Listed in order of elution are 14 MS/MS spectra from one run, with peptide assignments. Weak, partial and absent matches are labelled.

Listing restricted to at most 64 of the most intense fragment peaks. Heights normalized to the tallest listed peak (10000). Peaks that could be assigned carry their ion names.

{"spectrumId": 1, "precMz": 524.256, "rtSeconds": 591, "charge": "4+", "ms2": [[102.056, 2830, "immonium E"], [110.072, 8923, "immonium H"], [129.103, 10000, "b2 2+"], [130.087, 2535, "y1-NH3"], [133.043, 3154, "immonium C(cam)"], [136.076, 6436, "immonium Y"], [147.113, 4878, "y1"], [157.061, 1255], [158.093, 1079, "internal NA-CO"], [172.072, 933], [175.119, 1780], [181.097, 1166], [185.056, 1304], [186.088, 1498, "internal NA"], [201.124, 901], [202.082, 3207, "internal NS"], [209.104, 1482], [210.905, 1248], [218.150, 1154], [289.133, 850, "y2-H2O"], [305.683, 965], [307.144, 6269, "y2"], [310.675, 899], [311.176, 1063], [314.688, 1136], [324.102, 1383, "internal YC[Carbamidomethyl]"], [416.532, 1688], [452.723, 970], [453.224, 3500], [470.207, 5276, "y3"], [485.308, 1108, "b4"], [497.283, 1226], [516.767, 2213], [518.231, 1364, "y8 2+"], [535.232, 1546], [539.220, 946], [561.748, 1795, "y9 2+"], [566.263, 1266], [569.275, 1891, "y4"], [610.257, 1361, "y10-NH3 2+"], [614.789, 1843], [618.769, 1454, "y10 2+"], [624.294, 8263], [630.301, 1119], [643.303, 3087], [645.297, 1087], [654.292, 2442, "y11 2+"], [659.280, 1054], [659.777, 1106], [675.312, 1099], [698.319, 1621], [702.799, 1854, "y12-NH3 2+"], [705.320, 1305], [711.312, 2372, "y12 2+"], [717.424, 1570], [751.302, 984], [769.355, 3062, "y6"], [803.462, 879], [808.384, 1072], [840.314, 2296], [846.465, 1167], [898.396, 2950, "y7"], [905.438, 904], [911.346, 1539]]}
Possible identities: {"KKLDSTNANSHEGE[Methyl]VYC[Carbamidomethyl]K": "leaning", "KKLDSTNANSHE[Methyl]GEVYC[Carbamidomethyl]K": "doubtful"}
Same sequence; the site is what is uncertain.

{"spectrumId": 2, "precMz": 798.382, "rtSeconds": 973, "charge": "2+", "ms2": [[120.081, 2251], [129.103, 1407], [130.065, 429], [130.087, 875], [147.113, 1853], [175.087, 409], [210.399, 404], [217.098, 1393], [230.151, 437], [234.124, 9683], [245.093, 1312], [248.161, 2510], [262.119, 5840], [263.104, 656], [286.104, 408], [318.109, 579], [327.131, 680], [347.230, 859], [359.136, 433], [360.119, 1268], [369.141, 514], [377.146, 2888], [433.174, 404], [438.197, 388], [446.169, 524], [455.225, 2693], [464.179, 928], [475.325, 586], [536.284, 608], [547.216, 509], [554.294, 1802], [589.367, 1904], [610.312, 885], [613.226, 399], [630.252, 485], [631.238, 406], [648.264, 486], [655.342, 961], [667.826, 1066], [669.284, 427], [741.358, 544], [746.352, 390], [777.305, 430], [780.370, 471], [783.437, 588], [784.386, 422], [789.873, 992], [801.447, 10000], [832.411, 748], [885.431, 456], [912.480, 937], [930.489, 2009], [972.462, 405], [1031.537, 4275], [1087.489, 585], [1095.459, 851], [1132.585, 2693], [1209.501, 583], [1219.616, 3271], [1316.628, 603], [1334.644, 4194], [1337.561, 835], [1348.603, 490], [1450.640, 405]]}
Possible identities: not identified

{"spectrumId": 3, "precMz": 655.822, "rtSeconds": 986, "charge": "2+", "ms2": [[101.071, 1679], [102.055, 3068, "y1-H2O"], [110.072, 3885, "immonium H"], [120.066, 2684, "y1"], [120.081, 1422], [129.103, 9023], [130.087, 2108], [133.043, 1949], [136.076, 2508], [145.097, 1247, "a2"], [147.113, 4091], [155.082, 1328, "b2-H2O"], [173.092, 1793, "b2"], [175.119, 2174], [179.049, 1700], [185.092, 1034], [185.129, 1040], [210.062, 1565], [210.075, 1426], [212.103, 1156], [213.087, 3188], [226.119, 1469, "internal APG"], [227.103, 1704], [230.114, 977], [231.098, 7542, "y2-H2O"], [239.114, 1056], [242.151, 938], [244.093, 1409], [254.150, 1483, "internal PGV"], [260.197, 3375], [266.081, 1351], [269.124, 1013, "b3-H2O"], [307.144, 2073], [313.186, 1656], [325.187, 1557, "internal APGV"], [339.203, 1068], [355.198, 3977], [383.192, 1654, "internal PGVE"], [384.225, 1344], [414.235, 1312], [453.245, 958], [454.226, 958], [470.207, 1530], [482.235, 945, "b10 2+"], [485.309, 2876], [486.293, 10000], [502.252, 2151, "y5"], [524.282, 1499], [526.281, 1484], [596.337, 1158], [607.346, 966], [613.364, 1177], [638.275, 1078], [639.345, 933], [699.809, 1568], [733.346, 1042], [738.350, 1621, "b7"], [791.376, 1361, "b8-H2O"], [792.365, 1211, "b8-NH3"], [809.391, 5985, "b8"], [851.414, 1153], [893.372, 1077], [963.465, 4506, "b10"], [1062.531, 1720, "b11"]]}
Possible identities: {"ATNTVHNAPGVET": "confident"}
Elemental formula: C54H87N17O21 | Cleavages seen: 6 of 12 | Cleavage: one end was not made by the enzyme

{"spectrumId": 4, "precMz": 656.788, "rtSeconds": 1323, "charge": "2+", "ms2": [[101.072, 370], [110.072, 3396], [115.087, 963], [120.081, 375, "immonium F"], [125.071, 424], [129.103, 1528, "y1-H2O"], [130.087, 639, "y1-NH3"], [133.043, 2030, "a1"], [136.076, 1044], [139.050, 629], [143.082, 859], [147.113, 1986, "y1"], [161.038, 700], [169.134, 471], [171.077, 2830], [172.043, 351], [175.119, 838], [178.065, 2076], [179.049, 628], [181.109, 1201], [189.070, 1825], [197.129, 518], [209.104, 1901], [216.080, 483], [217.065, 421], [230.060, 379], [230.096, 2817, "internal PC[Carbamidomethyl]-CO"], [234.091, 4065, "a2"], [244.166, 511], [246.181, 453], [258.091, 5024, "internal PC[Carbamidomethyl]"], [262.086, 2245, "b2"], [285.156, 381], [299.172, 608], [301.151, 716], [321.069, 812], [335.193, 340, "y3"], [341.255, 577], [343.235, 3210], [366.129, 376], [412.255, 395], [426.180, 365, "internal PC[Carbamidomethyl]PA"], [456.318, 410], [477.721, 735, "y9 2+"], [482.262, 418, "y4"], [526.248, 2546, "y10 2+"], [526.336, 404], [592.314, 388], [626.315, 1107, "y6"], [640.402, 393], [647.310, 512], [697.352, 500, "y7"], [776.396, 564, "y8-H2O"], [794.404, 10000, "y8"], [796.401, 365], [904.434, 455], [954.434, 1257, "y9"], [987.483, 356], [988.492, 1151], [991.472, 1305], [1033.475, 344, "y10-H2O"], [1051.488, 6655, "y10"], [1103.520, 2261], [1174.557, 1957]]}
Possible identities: {"C[Carbamidomethyl]TPC[Carbamidomethyl]PAGSFSTK": "confident"}
Elemental formula: C54H85N15O19S2 | Cleavages seen: 8 of 11 | Cleavage: one end was not made by the enzyme

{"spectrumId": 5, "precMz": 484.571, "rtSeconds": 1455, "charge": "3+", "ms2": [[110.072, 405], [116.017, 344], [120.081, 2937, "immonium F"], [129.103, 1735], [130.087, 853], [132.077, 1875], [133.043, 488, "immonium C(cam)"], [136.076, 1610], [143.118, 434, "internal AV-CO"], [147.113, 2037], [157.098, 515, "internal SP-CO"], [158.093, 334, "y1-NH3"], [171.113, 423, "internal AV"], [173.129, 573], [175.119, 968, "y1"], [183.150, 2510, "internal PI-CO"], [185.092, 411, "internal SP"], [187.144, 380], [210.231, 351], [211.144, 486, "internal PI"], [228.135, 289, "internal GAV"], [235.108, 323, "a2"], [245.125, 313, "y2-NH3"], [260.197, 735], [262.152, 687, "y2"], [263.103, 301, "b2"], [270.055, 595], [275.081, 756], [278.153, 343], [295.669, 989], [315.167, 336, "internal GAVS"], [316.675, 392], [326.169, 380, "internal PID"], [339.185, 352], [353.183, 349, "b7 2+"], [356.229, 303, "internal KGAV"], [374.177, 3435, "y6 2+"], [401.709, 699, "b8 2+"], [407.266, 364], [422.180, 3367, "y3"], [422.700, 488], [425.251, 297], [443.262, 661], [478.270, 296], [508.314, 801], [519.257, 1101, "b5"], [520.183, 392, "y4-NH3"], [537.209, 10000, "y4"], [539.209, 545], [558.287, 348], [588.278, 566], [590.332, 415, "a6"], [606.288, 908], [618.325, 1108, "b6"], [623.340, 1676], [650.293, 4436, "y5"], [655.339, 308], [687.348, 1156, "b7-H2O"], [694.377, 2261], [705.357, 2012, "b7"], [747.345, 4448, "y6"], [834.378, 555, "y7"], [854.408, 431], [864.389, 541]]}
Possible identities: {"FDKGAVSPIDC[Carbamidomethyl]SR": "confident"}
Elemental formula: C61H98N18O21S | Cleavages seen: 9 of 12 | Cleavage: one end was not made by the enzyme

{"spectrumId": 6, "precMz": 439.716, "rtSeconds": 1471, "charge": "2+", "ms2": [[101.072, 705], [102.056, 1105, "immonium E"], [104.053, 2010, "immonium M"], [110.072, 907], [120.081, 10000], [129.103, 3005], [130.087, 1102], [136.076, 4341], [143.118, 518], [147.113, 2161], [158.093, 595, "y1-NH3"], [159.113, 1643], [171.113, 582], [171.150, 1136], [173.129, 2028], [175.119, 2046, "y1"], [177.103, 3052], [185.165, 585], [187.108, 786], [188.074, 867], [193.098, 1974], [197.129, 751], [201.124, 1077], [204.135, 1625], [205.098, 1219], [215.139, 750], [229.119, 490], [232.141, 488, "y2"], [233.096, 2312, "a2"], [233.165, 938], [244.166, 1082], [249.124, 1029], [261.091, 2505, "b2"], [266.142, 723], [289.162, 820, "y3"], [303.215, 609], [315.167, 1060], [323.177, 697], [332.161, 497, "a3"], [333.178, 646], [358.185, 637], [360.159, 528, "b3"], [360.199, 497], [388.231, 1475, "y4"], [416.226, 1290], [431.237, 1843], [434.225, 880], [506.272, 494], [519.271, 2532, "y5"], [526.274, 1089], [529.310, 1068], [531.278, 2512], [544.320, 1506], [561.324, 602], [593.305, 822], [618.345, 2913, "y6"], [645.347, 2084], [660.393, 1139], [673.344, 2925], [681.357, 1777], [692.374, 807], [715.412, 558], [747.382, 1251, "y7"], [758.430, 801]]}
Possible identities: {"MEVMVGGR": "confident"}
Elemental formula: C35H63N11O11S2 | Cleavages seen: 7 of 7 | Cleavage: one end was not made by the enzyme

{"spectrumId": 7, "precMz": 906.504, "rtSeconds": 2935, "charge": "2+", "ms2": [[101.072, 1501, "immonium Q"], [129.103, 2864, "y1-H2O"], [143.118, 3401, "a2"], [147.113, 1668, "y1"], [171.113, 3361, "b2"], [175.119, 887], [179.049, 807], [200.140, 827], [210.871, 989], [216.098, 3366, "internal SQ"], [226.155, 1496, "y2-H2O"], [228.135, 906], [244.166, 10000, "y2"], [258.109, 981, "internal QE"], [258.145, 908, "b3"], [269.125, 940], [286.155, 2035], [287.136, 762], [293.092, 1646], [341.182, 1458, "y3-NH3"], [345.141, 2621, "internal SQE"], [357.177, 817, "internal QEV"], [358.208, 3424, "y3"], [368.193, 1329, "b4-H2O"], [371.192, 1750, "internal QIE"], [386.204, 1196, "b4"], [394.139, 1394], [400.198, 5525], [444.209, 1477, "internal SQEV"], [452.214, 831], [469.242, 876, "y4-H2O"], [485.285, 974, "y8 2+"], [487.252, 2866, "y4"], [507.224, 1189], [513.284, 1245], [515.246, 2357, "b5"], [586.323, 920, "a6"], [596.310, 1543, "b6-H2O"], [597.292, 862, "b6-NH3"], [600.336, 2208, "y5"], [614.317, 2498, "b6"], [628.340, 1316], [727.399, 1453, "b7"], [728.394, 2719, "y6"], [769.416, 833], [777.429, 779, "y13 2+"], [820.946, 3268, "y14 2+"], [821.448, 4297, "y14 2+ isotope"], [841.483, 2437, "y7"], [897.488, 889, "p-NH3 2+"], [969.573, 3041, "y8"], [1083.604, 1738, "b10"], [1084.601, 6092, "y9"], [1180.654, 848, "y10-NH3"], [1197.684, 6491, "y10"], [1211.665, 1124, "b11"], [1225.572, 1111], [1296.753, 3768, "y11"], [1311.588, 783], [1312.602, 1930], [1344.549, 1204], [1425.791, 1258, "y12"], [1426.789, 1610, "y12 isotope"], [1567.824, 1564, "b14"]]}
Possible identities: {"GISQEVIDKIQIENPK selected as M+1": "confident"}
Elemental formula: C79H135N21O27 | Cleavages seen: 14 of 15

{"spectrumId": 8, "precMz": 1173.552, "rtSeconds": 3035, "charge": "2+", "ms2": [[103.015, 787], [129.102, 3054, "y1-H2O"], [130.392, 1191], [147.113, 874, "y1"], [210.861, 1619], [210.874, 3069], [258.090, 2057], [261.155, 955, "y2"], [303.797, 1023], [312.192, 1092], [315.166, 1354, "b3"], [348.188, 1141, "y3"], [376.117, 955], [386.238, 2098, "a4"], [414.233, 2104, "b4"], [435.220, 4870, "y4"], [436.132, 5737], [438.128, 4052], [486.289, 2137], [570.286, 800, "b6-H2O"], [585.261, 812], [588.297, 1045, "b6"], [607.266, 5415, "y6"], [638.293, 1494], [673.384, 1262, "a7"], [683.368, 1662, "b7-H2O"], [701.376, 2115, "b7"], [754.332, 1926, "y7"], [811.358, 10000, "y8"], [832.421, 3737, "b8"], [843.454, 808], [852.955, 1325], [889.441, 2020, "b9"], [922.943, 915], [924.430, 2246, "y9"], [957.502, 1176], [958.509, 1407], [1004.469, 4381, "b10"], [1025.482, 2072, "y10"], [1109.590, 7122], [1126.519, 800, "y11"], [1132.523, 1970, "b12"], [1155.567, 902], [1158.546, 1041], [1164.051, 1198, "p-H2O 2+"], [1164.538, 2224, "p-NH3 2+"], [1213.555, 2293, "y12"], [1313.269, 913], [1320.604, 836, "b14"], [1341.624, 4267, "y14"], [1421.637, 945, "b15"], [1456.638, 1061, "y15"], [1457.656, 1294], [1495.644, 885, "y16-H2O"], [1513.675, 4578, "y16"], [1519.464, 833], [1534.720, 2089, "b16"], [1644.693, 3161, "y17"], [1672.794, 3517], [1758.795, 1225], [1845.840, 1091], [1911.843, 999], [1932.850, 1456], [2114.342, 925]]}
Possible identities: {"KADVSSLMGN[Deamidated]GASTTIGFGDSSNK selected as M+1": "fairly confident"}
Elemental formula: C96H157N27O39S | Cleavages seen: 18 of 23

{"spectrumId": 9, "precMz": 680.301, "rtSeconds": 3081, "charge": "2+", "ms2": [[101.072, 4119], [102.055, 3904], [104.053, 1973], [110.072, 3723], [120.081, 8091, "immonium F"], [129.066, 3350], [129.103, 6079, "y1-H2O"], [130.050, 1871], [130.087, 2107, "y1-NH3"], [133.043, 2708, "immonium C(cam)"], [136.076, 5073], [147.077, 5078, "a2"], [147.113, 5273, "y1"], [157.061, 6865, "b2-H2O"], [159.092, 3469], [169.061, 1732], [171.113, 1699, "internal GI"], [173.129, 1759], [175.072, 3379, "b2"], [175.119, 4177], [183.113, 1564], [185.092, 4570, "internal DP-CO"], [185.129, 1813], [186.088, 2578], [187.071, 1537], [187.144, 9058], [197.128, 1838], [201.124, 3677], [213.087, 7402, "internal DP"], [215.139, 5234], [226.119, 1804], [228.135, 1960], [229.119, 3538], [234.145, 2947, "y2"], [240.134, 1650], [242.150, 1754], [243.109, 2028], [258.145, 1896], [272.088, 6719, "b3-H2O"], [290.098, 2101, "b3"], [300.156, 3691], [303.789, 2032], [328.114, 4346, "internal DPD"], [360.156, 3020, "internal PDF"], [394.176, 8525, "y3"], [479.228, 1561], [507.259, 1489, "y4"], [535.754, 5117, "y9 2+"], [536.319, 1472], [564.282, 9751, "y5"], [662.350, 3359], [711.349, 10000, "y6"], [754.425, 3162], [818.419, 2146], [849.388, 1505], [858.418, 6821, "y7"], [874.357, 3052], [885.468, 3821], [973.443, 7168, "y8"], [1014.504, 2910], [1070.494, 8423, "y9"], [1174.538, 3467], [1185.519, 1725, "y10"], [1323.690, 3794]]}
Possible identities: {"SSDPDFFGIC[Carbamidomethyl]SK": "confident"}
Elemental formula: C59H86N14O21S | Cleavages seen: 10 of 11 | Cleavage: one end was not made by the enzyme

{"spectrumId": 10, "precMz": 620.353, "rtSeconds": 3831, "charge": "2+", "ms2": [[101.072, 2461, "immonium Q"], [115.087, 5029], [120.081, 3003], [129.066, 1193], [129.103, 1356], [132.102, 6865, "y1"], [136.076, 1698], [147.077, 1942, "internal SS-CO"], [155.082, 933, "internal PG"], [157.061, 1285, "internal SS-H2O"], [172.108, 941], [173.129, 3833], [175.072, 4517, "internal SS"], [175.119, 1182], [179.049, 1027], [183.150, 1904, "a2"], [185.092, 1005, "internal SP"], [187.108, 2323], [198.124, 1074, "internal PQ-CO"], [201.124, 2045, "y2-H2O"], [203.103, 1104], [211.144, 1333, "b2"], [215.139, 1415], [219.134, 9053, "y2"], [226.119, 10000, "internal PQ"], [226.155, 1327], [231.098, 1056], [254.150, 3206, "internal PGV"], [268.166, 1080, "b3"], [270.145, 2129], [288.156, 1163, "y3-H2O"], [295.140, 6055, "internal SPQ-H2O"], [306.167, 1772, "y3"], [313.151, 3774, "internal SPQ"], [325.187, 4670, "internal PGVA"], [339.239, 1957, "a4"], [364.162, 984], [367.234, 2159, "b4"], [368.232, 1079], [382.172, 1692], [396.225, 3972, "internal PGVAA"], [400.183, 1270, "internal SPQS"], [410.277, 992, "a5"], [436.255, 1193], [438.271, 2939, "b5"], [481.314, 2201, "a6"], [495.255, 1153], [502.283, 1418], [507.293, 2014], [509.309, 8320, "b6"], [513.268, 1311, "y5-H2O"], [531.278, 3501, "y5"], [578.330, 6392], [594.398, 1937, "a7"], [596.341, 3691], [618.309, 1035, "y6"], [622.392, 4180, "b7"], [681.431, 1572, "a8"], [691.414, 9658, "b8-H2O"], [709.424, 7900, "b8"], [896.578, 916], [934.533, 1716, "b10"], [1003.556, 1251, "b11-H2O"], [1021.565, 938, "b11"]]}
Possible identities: {"LPGVAALSPQSSI": "confident"}
Elemental formula: C55H94N14O18 | Cleavages seen: 10 of 12 | Cleavage: one end was not made by the enzyme

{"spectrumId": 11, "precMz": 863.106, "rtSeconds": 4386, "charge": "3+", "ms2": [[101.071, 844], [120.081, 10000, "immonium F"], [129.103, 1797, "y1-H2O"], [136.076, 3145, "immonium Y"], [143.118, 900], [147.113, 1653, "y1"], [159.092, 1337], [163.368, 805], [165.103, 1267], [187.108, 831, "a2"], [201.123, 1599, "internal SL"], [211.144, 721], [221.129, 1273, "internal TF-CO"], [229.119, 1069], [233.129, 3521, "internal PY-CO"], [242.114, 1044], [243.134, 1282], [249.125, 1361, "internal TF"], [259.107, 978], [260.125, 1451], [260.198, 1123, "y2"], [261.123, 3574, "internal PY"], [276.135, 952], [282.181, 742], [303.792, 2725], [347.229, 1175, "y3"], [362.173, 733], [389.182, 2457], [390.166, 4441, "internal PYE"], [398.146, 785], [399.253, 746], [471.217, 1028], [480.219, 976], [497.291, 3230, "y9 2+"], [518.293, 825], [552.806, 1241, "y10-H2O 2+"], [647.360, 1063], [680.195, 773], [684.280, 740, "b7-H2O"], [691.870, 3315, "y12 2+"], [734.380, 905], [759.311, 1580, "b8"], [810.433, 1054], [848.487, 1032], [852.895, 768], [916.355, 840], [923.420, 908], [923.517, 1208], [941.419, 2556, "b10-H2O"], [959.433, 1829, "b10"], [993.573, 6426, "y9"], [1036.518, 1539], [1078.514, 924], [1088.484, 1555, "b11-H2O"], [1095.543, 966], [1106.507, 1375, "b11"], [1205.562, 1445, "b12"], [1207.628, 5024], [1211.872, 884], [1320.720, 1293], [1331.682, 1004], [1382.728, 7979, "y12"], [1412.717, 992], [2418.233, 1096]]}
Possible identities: {"VN[Deamidated]DDGSLGVTFVPYEPGEHLISIK": "fairly confident"}
Elemental formula: C117H179N27O39 | Cleavages seen: 8 of 23

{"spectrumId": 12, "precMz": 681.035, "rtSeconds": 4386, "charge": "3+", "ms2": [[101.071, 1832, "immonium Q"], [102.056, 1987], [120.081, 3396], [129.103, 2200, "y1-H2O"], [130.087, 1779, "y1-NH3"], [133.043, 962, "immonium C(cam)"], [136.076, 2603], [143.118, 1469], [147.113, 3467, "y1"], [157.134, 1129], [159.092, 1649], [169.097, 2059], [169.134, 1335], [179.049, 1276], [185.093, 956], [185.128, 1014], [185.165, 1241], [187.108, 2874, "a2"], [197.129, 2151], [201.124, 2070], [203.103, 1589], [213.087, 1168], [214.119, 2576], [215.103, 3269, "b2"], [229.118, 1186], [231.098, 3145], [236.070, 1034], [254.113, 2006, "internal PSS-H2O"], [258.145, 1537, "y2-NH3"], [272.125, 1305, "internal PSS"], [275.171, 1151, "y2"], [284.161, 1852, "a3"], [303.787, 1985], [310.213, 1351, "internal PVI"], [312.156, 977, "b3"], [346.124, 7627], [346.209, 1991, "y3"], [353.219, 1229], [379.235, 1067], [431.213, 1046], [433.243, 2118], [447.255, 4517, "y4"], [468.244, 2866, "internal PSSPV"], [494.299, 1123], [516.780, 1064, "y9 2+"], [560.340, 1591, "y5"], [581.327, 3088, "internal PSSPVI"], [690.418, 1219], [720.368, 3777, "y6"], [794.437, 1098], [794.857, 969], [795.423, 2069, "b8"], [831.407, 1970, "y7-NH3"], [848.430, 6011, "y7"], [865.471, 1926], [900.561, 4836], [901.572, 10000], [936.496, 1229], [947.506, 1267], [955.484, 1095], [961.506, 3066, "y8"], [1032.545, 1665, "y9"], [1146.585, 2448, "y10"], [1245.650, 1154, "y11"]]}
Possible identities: {"VDPSSPVIVNALQC[Carbamidomethyl]ITAQK selected as M+1": "confident"}
Elemental formula: C88H150N24O29S | Cleavages seen: 13 of 18

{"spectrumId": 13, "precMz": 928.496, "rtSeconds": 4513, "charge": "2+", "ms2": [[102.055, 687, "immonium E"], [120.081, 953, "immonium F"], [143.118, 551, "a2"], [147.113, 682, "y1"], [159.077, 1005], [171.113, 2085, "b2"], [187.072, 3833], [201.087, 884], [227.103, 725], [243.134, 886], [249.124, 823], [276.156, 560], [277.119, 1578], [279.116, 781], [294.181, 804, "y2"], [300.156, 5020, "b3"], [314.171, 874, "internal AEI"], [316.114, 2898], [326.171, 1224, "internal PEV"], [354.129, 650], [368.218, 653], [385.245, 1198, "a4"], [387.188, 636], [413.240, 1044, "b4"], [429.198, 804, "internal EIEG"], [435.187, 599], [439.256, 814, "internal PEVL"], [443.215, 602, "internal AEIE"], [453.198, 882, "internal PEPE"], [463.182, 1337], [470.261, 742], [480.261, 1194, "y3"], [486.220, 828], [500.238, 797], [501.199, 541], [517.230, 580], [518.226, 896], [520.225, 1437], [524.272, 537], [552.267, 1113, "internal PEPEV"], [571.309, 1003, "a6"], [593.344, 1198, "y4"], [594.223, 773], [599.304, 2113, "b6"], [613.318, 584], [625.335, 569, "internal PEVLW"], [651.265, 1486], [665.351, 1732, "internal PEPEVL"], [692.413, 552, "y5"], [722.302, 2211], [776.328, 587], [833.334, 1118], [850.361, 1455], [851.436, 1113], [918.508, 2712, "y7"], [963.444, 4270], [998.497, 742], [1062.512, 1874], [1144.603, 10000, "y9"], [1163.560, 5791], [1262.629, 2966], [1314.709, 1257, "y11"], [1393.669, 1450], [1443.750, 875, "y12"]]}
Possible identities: {"VAEIEGIPEPEVLWFK": "confident"}
Elemental formula: C89H134N18O25 | Cleavages seen: 12 of 15 | Cleavage: one end was not made by the enzyme

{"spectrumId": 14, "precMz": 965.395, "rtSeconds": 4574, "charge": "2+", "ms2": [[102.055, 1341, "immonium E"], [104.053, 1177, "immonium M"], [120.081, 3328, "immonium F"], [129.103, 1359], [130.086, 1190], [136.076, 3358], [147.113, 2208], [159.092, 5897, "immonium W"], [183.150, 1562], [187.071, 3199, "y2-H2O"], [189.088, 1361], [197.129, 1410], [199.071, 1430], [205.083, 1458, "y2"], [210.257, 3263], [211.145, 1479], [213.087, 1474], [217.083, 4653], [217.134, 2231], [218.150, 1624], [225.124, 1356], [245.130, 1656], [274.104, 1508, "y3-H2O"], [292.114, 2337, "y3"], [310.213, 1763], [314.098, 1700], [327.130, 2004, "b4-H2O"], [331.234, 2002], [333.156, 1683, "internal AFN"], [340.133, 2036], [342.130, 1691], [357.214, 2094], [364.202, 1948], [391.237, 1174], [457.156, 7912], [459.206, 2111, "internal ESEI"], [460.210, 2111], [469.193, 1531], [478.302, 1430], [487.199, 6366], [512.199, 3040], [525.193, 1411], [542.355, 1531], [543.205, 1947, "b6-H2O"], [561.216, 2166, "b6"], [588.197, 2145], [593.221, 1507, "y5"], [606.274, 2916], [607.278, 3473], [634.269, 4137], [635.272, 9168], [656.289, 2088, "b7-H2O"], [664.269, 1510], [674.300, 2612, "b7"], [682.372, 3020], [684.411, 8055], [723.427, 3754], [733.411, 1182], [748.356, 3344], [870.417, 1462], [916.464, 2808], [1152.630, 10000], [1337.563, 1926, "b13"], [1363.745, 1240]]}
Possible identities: {"AGSESEIMEAFNAWDSEG": "fairly confident"}
Elemental formula: C81H116N20O33S | Cleavages seen: 5 of 17 | Cleavage: one end was not made by the enzyme

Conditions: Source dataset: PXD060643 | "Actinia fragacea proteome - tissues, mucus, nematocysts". In terms of species, the sample is from Actinia fragacea. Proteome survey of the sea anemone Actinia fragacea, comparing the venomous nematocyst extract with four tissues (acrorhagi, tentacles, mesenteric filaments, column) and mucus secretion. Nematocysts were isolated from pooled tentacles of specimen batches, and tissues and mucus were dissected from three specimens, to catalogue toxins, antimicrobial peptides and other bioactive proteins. The sample: extract: SDT buffer protein extract, trypsin digest. Proteolytic enzyme: trypsin. Data were collected with HCD fragmentation on Q Exactive HF.